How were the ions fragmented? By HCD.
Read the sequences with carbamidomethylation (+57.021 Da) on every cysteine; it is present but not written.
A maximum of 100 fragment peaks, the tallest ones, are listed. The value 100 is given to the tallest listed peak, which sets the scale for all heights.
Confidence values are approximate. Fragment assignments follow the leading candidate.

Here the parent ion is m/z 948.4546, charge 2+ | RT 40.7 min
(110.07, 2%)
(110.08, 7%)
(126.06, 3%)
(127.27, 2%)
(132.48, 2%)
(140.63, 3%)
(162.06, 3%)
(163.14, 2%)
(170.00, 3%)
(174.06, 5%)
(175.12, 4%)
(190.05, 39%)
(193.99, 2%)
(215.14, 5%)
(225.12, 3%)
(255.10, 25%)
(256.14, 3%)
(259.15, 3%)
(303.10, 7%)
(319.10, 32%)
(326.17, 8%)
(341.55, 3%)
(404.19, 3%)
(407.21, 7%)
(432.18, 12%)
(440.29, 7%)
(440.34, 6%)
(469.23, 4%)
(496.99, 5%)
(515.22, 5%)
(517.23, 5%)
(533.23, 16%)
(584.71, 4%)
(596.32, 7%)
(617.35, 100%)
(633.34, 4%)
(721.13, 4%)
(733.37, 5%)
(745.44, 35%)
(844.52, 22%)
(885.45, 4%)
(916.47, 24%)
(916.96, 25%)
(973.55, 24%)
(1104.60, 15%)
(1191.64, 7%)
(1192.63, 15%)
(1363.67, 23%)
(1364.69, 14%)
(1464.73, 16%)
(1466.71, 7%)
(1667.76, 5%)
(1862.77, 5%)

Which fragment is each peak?
y1 +R (175.12), y3 +MT (407.21), y5 +PI (617.35), y6 +K (745.44), y7 +V (844.52), y8 +E (973.55), y9 +M (1104.60), y10 +S (1191.64), y10++ (596.32), y12 +GD (1363.67), y13 +T (1464.73), b1 +(ac)-M(ox) (190.05), b2 +E (319.10), b3 +L (432.18), b4 +T (533.23), y2-NH3 (259.15), b2-CH4SO (255.10), b4-CH4SO (469.23), b4-H2O (515.22), a1 (162.06), a3 (404.19), int. LT (215.14)

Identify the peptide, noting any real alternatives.
1. (ac)-M(ox)ELTGDSMEVKPIMTR (near certain)

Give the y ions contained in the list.
y1, y3, y5, y6, y7, y8, y9, y10, y12 and y13.

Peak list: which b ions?
b1, b2, b3 and b4.

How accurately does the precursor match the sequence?
The theoretical value, m/z 948.4492, yields a relative error of +5.7 ppm.

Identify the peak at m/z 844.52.
Ion: y7. m/z: 844.52. Corresponds to the last 7 residues (VKPIMTR), charge 1+.